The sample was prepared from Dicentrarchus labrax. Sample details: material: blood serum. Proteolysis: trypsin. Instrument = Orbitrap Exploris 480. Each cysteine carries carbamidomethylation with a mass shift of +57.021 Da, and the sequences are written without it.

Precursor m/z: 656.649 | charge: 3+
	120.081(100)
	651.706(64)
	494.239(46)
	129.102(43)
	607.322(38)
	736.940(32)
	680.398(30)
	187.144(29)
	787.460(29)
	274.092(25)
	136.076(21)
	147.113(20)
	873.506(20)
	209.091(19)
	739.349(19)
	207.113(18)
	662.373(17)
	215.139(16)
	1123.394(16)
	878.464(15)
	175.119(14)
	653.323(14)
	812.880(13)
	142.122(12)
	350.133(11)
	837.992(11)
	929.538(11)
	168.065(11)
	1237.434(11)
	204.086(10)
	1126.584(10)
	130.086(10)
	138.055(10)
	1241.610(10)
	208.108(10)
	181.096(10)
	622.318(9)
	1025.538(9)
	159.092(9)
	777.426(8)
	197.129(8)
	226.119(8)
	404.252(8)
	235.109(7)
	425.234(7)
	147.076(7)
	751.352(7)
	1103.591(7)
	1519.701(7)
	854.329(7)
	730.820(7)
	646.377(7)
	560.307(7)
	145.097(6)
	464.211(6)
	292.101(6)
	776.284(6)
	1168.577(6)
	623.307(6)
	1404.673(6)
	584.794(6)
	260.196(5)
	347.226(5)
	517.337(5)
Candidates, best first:
1. ITSFDYDTFTMELKEK (prob. 99%)
Bonds covered: 12 of 15
From protein: Vitellogenin domain-containing protein (pum2, A0A8C4GTF6)
Location: 2175-2190
Precursor neutral mass: 1966.925 Da
Peak identities:
| m/z | ion |
|---|---|
| 120.081 | F immonium |
| 129.102 | y1-H2O |
| 130.086 | y1-NH3 |
| 136.076 | Y immonium |
| 147.113 | y1 |
| 187.144 | a2 |
| 197.129 | b2-H2O |
| 215.139 | b2 |
| 350.133 | internal SFD |
| 404.252 | y3 |
| 517.337 | y4 |
| 646.377 | y5 |
| 751.352 | y12-H2O(2+) |
| 777.426 | y6 |
| 878.464 | y7 |
| 1025.538 | y8 |
| 1126.584 | y9 |
| 1241.610 | y10 |
| 1404.673 | y11 |
| 1519.701 | y12 |